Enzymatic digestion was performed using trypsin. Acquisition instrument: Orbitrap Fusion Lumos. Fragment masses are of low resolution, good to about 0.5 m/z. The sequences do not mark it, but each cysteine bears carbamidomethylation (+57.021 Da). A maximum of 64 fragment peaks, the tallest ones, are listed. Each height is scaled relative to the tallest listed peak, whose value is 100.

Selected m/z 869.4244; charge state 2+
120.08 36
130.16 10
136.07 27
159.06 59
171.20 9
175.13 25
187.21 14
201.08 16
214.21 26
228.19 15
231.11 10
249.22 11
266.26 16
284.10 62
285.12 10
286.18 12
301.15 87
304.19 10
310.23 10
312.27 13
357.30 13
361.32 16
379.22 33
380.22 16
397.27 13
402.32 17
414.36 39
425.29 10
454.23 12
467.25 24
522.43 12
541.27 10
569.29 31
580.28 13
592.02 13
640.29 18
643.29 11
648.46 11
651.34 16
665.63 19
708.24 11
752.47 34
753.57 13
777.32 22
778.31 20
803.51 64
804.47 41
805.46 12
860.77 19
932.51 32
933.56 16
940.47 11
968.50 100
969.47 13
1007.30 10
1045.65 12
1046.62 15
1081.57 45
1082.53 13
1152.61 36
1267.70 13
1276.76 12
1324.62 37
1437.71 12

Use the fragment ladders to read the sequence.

In neutral form, the 2+ precursor at m/z 869.4244 has a mass of 1736.834 Da.

y ladder from the C-terminus, baseline water + proton = 19.018:
y1 175.13: +156.11 = R
y2 304.19: +129.06 = E
y3 467.25: +163.06 = Y
y4 580.28: +113.03 = L/I
y5 651.34: +71.06 = A
y6 752.47: +101.13 = T
y8 968.50: +216.03 = a gap consistent with D + T, or E + S
y9 1081.57: +113.07 = L/I
y10 1152.61: +71.04 = A
y11 1267.70: +115.09 = D
y12 1324.62: +56.92 = G
y13 1437.71: +113.09 = L/I
Whole peptide (MH+) minus the last y ion: 300.13 = a gap consistent with H + Y, or N + W

b series, read from the N-terminus, starting from a proton (1.007):
b2 301.15: +300.14 = a gap consistent with H + Y, or N + W
b3 414.36: +113.21 = L/I

From these steps alone: [300.14 Da]LGDAL[216.03 Da]TALYER. L = Leu or Ile.

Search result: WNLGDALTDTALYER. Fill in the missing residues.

300.14: WN, 300.122 by calculation
216.03: TD, 216.075 by calculation
The whole peptide comes to 1736.837 Da, against 1736.834 measured.

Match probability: 99%
Assignments: immonium Y (136.07), y1+ (175.13), b2-NH3+ (284.10), y2-H2O+ (286.18), b2+ (301.15), y2+ (304.19), b3-NH3+ (397.27), b3+ (414.36), b4-NH3+ (454.23), y3+ (467.25), y9++ (541.27), b5-NH3+ (569.29), y4+ (580.28), b6-NH3+ (640.29), y5+ (651.34), y6+ (752.47), y6+ isotope (753.57), parent-H2O++ (860.77), y8+ (968.50), y9+ (1081.57), y9+ isotope (1082.53), y10+ (1152.61), y11+ (1267.70), y12+ (1324.62), y13+ (1437.71)